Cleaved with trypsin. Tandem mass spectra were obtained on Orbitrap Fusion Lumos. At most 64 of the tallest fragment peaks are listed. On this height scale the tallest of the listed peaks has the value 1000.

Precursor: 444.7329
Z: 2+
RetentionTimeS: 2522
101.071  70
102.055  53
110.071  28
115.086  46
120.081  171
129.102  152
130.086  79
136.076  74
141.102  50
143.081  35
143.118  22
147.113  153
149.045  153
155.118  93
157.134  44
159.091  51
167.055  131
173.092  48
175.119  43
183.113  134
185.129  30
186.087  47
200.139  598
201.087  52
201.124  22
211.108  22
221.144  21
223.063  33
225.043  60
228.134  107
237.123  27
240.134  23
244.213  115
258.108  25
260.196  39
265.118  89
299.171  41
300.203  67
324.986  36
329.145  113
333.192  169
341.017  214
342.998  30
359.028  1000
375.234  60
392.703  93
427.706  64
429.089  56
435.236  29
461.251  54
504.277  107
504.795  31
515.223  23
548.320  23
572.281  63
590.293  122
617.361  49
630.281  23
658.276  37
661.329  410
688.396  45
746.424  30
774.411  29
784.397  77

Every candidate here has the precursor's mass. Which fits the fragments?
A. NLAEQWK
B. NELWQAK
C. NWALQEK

Choice A (NLAEQWK).

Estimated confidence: 99%
Fragment matches: y1 at 147.113 | y2 at 333.192 | y3 at 461.251 | y4 at 590.293 | y5 at 661.329 | y6 at 774.411 | b2 at 228.134 | b3 at 299.171 | y1-H2O at 129.102 | y1-NH3 at 130.086 | y4-H2O at 572.281 | b2-NH3 at 211.108 | a2 at 200.139 | AEQ internal at 329.145 | AEQW internal at 515.223 | imm(Q) at 101.071 | imm(E) at 102.055 | imm(W) at 159.091